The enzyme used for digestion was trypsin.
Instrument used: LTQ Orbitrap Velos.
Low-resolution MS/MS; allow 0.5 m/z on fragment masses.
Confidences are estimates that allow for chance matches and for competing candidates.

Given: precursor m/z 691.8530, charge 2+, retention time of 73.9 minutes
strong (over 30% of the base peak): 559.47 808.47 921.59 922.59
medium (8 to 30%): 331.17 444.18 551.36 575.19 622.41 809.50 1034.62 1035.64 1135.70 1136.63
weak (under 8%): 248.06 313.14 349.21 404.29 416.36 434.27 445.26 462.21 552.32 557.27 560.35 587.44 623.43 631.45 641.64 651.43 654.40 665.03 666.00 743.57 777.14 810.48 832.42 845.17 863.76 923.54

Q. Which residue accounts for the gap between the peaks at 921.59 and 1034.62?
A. They sit 113.03 apart, and that matches leucine or isoleucine (L/I) (residue mass 113.08).

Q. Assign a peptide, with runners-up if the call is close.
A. C[Carbamidomethyl]STIIDAAFGSLK
ID confidence: confident, 99%
Close rivals: none close

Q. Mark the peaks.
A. y4 at 404.29 | y5 at 551.36 | y6 at 622.41 | y8 at 808.47 | y9 at 921.59 | y10 at 1034.62 | y11 at 1135.70 | b2 at 248.06 | b3 at 349.21 | b4 at 462.21 | b5 at 575.19 | b8 at 832.42 | y11-H2O 2+ at 559.47 | b3-H2O at 331.17 | b4-H2O at 444.18 | b5-H2O at 557.27 | a4 at 434.27 | y5 iso1 at 552.32 | y6 iso1 at 623.43 | y8 iso1 at 809.50 | y9 iso1 at 922.59 | y10 iso1 at 1035.64 | y11 iso1 at 1136.63

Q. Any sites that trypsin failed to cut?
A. No site was missed.